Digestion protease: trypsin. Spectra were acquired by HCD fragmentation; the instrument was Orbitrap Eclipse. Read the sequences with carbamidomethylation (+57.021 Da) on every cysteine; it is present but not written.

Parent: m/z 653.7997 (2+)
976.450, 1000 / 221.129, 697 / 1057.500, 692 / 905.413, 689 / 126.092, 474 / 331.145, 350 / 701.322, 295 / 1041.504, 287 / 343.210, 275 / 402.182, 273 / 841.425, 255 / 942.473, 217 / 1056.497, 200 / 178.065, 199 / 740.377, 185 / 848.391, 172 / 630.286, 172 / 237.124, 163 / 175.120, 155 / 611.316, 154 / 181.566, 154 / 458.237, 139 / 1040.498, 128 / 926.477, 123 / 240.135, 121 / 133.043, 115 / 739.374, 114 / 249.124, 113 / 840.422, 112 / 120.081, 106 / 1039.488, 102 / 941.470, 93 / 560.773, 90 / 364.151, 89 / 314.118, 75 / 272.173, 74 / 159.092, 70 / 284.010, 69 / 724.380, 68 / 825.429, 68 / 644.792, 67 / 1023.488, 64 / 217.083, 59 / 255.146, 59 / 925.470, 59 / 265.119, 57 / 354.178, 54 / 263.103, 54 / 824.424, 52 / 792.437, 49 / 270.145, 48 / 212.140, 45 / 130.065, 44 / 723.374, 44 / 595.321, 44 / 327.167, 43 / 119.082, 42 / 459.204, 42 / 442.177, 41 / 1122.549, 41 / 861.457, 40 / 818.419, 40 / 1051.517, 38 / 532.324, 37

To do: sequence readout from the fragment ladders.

Precursor: m/z 653.7997; charge: 2+; neutral mass: 1305.585 Da.

Start at 19.018 (water plus a proton) and follow the y series from the C-terminus:
y1 175.120: +156.102 = R
y2 272.173: +97.053 = P
y3 343.210: +71.037 = A
y4 458.237: +115.027 = D
y6 630.286: +172.049 = tentatively D + G, order unknown
y7 701.322: +71.036 = A
y8 848.391: +147.069 = F
y9 905.413: +57.022 = G
y10 976.450: +71.037 = A
Delta (MH+ - last y): 330.14 = a stretch of undetermined residues

b series read N-terminus first; origin at a proton (1.007):
b ion 331.145: +330.138 = a stretch of undetermined residues
b ion 402.182: +71.037 = A
b ion 459.204: +57.022 = G

From these steps alone: <gap 330.138>AGFA<gap 172.049>DAPR.

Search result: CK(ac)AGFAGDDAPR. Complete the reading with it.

C(cam)K(ac) weighs 330.136, for the gap of 330.138.
GD weighs 172.048, for the gap of 172.049.
The peptide's calculated mass is 1305.577 Da.

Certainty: 0.98
Annotation: {"120.08": "F immonium", "126.09": "K(ac)-NH3 immonium", "133.04": "a1", "175.12": "y1", "255.15": "y2-NH3", "272.17": "y2", "314.12": "b2-NH3", "331.15": "b2", "343.21": "y3", "402.18": "b3", "442.18": "b4-NH3", "458.24": "y4", "459.20": "b4", "630.29": "y6", "644.79": "precursor-H2O²⁺", "701.32": "y7", "848.39": "y8", "905.41": "y9", "976.45": "y10"}